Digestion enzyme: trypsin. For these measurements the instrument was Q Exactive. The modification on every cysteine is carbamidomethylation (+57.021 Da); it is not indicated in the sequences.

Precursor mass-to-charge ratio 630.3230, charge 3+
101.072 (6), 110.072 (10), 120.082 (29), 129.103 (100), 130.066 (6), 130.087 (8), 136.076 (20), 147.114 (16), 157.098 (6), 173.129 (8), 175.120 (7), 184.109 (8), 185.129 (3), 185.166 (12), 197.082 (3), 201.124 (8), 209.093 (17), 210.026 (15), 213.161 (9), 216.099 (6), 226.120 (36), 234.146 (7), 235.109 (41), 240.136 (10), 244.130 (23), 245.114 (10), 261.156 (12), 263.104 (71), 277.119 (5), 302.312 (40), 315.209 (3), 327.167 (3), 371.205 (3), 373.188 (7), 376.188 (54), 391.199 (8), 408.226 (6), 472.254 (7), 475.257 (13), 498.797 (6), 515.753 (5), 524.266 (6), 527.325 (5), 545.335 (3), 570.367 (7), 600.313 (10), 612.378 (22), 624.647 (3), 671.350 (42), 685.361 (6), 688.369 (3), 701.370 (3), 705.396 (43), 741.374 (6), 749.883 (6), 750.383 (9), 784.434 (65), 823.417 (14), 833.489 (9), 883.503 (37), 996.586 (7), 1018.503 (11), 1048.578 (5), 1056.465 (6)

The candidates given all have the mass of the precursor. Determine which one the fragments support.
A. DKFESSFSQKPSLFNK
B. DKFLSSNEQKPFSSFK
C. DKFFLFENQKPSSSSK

DKFESSFSQKPSLFNK, candidate A. The matched b and y ions number 13 for A, 5 for B and 7 for C.

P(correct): 99%
Peaks accounted for: 129.103: y1-18, 705.396: y6, 226.120: b2-18, 120.082: Imm-F, 244.130: b2, 147.114: y1, 823.417: y14^2, 261.156: y2, 750.383: y13^2+i, 833.489: y7, 391.199: b3, 130.087: y1-17, 373.188: b3-18, 685.361: y12^2, 1056.465: b9, 101.072: Imm-Q, 408.226: y3, 749.883: y13^2, 741.374: b13^2, 1048.578: y9, 624.647: parent-17^3, 688.369: y6-17